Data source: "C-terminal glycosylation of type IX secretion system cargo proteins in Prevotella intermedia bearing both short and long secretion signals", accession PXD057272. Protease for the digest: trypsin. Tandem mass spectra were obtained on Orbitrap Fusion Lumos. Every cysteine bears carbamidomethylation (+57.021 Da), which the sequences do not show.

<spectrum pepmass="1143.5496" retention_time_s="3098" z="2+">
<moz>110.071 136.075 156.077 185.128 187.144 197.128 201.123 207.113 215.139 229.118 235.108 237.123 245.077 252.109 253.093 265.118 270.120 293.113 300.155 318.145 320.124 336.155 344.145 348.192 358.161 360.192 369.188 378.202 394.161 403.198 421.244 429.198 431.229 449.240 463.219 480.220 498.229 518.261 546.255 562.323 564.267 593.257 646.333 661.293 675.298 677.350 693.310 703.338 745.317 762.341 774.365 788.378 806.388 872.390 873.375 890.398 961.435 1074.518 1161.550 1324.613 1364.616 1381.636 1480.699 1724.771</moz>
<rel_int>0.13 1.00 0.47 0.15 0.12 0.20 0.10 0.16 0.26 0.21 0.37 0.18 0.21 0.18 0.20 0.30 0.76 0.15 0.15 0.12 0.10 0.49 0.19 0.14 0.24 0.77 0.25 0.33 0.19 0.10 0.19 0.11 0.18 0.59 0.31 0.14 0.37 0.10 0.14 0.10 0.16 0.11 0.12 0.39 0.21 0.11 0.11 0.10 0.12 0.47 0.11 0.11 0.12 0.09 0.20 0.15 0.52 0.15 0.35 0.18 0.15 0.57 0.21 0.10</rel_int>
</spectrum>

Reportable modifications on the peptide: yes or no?
Negative.

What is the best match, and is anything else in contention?
1. LTYALDEVGYSIAQTYEVNH [confident]

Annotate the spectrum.
ion	m/z
imm(H)	110.071
imm(Y)	136.075
y1	156.077
int. AL	185.128
a2	187.144
b2-H2O	197.128
int. SI	201.123
int. YA-CO	207.113
b2	215.139
int. LD	229.118
int. YA	235.108
int. TY-CO	237.123
int. DE	245.077
y2-H2O	252.109
y2-NH3	253.093
int. TY	265.118
y2	270.120
int. YE	293.113
int. ALD	300.155
int. TYA-H2O	318.145
int. TYA	336.155
int. DEV	344.145
int. YAL	348.192
int. LDE	358.161
b3-H2O	360.192
y3	369.188
b3	378.202
int. TYE	394.161
a4	421.244
int. ALDE	429.198
b4-H2O	431.229
b4	449.240
int. YALD	463.219
y4-H2O	480.220
y4	498.229
b5	562.323
y5	661.293
b6	677.350
y6-NH3	745.317
y6	762.341
b7-H2O	788.378
b7	806.388
y7-H2O	872.390
y7-NH3	873.375
y7	890.398
y8	961.435
y9	1074.518
y10	1161.550
y11	1324.613
y12-NH3	1364.616
y12	1381.636
y13	1480.699
y15	1724.771

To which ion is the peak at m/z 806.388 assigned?
That peak, m/z 806.388, is b7: the first 7 residues (LTYALDE), charge 1+.

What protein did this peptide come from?
MotA/TolQ/ExbB proton channel family protein (CLI71_07610, A0A0H5B5E1), residues 256 to 275; number of other genes with the same peptide: 1.

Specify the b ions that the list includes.
b2, b3, b4, b5, b6 and b7.

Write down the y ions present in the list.
y1, y2, y3, y4, y5, y6, y7, y8, y9, y10, y11, y12, y13 and y15.